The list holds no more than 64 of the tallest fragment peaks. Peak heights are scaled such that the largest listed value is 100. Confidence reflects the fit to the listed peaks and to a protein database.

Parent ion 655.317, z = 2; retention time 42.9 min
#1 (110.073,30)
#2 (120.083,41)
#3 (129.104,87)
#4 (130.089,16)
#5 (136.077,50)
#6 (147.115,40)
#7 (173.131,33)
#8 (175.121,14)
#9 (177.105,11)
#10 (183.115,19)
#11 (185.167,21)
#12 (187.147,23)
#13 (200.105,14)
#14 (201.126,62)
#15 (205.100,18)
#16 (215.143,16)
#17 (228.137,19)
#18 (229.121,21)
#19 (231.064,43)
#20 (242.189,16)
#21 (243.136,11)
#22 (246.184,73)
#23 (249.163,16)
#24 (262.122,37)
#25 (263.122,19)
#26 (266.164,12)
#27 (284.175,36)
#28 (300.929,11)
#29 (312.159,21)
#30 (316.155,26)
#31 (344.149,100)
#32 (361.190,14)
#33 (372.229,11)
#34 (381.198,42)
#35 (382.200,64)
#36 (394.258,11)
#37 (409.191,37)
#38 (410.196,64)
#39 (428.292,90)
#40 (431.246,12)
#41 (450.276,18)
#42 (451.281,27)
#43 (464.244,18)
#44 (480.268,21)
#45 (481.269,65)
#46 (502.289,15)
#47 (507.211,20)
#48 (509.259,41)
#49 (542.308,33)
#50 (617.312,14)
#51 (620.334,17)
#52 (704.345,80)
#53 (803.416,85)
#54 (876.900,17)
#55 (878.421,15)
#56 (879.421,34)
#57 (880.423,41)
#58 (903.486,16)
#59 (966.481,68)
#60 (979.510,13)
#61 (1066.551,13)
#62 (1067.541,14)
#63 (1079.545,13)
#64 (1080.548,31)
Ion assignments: 147.12 is y1 | 284.18 is y2 | 431.25 is y3 | 502.29 is y4 | 617.31 is y5 | 704.35 is y6 | 803.42 is y7 | 966.48 is y8 | 231.06 is b2 | 344.15 is b3 | 507.21 is b4 | 129.10 is y1-18 | 130.09 is y1-17 | 266.16 is y2-18 | 316.16 is a3 | 110.07 is Imm-H | 120.08 is Imm-F | 136.08 is Imm-Y
Likeliest peptide: [Formyl]-SDLYVSDAFHK
Reliability: 0.45
Alternative assignments: S[Formyl]DLYVSDAFHK (0.40)
Too few site-determining ions to place the modification firmly.
Neutral mass: 1308.619 Da

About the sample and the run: The sample: material: bacterial cells; medium: meat simulation medium; time: exponential growth phase. Cleavage enzyme: trypsin. MS instrument: Q Exactive HF-X | fragmentation: HCD.